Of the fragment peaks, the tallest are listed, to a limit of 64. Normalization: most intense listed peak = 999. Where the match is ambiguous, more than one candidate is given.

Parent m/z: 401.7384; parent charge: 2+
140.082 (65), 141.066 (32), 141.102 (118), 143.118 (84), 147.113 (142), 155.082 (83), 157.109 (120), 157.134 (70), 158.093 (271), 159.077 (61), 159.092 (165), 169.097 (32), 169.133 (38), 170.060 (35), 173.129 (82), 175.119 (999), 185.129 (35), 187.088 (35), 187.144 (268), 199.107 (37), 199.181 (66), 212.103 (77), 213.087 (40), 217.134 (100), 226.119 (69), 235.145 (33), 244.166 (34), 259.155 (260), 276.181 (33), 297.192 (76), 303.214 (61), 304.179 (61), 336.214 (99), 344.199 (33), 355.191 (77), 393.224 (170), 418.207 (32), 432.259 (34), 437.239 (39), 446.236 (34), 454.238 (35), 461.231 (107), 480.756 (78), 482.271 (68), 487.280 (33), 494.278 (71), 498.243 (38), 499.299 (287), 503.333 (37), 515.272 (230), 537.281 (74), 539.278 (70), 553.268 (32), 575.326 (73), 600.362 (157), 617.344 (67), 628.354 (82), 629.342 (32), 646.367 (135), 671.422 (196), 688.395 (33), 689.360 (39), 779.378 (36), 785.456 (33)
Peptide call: RFPGGIR [very likely]
Modifications: none | Elemental formula: C36H59N13O8 | Calculated monoisotopic mass: 801.4610 Da | Precursor error: +1.6 ppm | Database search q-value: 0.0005 | Protein: Alpha-galactosidase (GLA, A0A9L0SJG7) | Species: Equus caballus | Observed mass: 801.462 Da
Explained peaks:
140.082 65 none
141.066 32 none
141.102 118 none
143.118 84 none
147.113 142 none
155.082 83 none
157.109 120 y1-H2O
157.134 70 none
158.093 271 y1-NH3
159.077 61 none
159.092 165 none
169.097 32 none
169.133 38 none
170.060 35 none
173.129 82 none
175.119 999 y1
185.129 35 none
187.088 35 none
187.144 268 none
199.107 37 none
199.181 66 none
212.103 77 int PGG
213.087 40 none
217.134 100 none
226.119 69 none
235.145 33 none
244.166 34 none
259.155 260 none
276.181 33 a2
297.192 76 none
303.214 61 none
304.179 61 b2
336.214 99 none
344.199 33 none
355.191 77 none
393.224 170 parent-NH3^2
418.207 32 none
432.259 34 none
437.239 39 none
446.236 34 none
454.238 35 none
461.231 107 none
480.756 78 none
482.271 68 y5-NH3
487.280 33 a5
494.278 71 none
498.243 38 b5-NH3
499.299 287 y5
503.333 37 none
515.272 230 b5
537.281 74 none
539.278 70 none
553.268 32 none
575.326 73 none
600.362 157 a6
617.344 67 none
628.354 82 b6
629.342 32 y6-NH3
646.367 135 y6
671.422 196 none
688.395 33 none
689.360 39 none
779.378 36 none
785.456 33 none

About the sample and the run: Species: Equus caballus. Plasma lysed in Na2CO3 with inhibitors, sonicated, urea/thiourea denatured, reduced (DTT), alkylated (iodoacetamide), Lys-C/trypsin digested, lipids precipitated with formic acid, desalted; processed in batches of 12; LC-MS/MS on Orbitrap (Exactive Plus / Exploris 480). Proteolysis was carried out with trypsin. Fragmentation method: HCD.